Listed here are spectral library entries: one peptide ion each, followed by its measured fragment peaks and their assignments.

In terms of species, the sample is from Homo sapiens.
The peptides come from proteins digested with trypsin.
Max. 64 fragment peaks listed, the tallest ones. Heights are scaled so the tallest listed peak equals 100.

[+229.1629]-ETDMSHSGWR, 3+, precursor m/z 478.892
102.06	1	E immonium
104.05	16	M immonium
110.07	100	H immonium
112.09	2	R-NH3 immonium
116.07	2	?
136.08	2	?
140.29	1	?
158.09	7	y1-NH3
167.09	1	?
173.15	1	?
175.12	17	y1
176.16	1	?
179.09	2	?
187.09	2	?
197.10	4	int(SH-CO)
207.09	1	int(SH-H2O)
225.10	10	int(SH)
230.17	12	cleaved tag
244.11	4	int(GW)
299.15	1	?
327.15	2	?
331.22	5	a1
344.17	5	y2-NH3
359.21	13	b1
361.20	2	y2
369.15	1	int(SHSG)
416.23	1	?
418.22	12	y3
432.26	2	a2
446.76	2	?
460.26	5	b2
470.22	1	?
477.29	1	?
487.24	1	y4-H2O
488.22	2	y4-NH3
503.30	6	?
505.25	45	y4
505.33	1	?
515.23	4	?
516.97	1	?
531.26	2	?
557.27	1	b3-H2O
575.29	71	b3
615.23	1	?
624.30	2	y5-H2O
642.31	9	y5
706.33	16	b4
711.33	4	y6-H2O
729.34	6	y6
765.36	9	a5
775.35	8	b5-H2O
793.35	13	b5
860.38	1	y7
920.33	1	?
Posterior probability: 0.99

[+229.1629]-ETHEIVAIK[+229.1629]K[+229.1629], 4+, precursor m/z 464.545
102.06	32	E immonium
110.07	100	H immonium
111.06	12	?
112.09	3	?
140.08	3	?
158.09	3	?
175.12	12	?
176.16	4	?
185.17	4	?
188.16	3	?
211.12	3	int(TH-CO)
215.14	15	int(EI-CO)
230.17	56	cleaved tag
239.11	4	int(TH)
243.13	5	int(EI)
248.18	4	?
255.14	20	?
272.17	11	?
273.21	3	?
277.15	3	?
299.16	20	b3++
301.21	8	?
331.22	11	a1
349.69	5	?
359.21	32	b1
363.69	25	b4++
376.28	22	y1
416.24	10	?
420.23	3	b5++
423.81	10	y3++
432.26	12	a2
442.25	16	b2-H2O
446.24	5	?
459.28	6	?
459.33	21	y4++
460.26	61	b2
487.29	8	?
504.36	3	?
508.86	32	y5++
542.38	3	int(AIK[+229.1629])
551.32	4	?
558.32	34	?
565.41	12	y6++
569.32	60	a3
576.41	5	?
597.32	43	b3
628.36	8	?
629.39	4	?
657.39	21	?
688.48	3	?
692.07	3	?
699.40	4	?
726.36	20	b4
759.53	4	?
760.52	11	?
762.55	4	?
770.43	12	?
773.44	9	?
846.62	3	y3
858.59	3	?
859.60	12	?
861.60	4	?
862.60	10	?
1792.39	3	?
Posterior probability: 0.99